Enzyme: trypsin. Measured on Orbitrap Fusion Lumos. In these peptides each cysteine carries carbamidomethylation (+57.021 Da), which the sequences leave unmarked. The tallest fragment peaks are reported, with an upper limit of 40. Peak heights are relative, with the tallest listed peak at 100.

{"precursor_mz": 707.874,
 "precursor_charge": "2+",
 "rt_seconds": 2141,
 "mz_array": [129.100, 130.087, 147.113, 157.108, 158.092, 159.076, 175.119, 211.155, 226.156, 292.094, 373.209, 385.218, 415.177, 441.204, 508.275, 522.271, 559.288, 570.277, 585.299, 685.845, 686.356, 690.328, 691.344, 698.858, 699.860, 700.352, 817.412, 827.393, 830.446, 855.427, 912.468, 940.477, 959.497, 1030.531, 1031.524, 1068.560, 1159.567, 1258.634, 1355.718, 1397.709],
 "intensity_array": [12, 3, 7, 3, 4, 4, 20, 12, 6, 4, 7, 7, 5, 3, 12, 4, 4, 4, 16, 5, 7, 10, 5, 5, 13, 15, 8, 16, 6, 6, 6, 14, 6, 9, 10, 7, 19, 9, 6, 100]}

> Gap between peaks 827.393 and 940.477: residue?
The gap equals 113.084 and corresponds to leucine or isoleucine (L/I), which has a residue mass of 113.084.

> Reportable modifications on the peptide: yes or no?
None.

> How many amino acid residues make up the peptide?
It has 12 residues.

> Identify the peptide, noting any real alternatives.
RVEAENQLQTAR
Match confidence: 99%

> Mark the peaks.
175.119 (y1); 1159.567 (y10); 827.393 (b7); 585.299 (b5); 940.477 (b8); 1030.531 (y9); 1258.634 (y11); 385.218 (b3); 830.446 (y7); 959.497 (y8); 698.858 (precursor-18^2); 158.092 (y1-17); 157.108 (y1-18)

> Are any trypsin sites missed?
Missed cleavages: 1; C-terminal to R1.

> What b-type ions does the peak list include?
b3, b5, b7 and b8.

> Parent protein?
LTD domain-containing protein (g.39351, A0A1B6EN38, Cuerna arida), residues 201 to 212.